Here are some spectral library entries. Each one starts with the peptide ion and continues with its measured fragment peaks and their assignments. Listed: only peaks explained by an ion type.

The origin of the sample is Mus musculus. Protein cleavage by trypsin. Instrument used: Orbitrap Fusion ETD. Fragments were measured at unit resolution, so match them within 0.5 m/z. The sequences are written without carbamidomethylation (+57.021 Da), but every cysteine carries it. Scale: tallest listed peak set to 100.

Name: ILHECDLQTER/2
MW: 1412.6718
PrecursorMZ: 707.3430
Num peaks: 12
364.18 9 b3
594.40 100 y9^2
646.35 18 y5
647.38 8 y5 isotope
650.94 21 y10^2
653.35 7 b5
698.55 20 parent-18^2
768.30 11 b6
921.34 21 y7
922.42 9 y7 isotope
1050.46 20 y8
1187.56 10 y9
P(correct): 0.99

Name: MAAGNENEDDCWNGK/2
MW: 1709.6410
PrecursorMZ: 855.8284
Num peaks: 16
504.19 20 y4
664.24 30 y5
719.30 22 y12^2
754.98 100 y13^2
761.35 18 y6-18
779.35 23 y6
800.20 19 b8-17
817.31 30 b8
846.81 32 parent-18^2
894.32 64 y7
1023.35 18 y8
1137.37 54 y9
1138.46 20 y9 isotope
1266.39 25 y10
1380.43 18 y11
1437.50 19 y12
P(correct): 0.99